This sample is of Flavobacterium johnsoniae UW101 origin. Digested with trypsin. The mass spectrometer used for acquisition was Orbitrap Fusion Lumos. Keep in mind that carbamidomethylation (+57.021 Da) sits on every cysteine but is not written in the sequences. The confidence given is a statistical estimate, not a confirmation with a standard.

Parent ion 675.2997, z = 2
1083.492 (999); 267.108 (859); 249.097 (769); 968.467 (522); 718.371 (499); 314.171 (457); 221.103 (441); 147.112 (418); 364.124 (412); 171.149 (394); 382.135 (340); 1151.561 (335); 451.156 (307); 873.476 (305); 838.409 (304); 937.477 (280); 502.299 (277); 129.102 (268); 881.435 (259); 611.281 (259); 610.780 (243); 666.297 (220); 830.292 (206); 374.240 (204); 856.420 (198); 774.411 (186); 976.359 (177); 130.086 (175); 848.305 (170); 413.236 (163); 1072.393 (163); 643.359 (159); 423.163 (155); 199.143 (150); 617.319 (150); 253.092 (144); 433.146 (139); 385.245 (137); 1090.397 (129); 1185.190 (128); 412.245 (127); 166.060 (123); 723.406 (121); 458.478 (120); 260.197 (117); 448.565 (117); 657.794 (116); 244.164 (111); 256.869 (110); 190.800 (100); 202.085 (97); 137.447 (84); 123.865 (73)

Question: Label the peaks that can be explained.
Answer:
129.102,y(1)-18
130.086,y(1)-17
147.112,y(1)
249.097,b(2)-18
253.092,internal-HD
260.197,y(2)
267.108,b(2)
364.124,b(3)-18
374.240,y(3)
382.135,b(3)
451.156,b(4)-18
502.299,y(4)
610.780,y(10)^2
611.281,y(10)^2 13C
617.319,y(5)
666.297,precursor-18^2
718.371,y(6)
830.292,b(7)-18
848.305,b(7)
881.435,y(7)
968.467,y(8)
976.359,b(8)
1072.393,b(9)-18
1083.492,y(9)
1090.397,b(9)

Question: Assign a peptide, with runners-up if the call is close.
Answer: EHDSYTDQNIK
Assignment confidence: 99%

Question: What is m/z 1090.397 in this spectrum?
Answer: The peak at m/z 1090.397 is b(9): the first 9 residues (EHDSYTDQN), charge 1+.

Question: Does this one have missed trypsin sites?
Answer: None were missed.

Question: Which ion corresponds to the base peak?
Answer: You are looking at y(9) at m/z 1083.492, which corresponds to the last 9 residues (DSYTDQNIK), charge 1+.

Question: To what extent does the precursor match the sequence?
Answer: The expected m/z is 675.3020, making the error -3.5 ppm.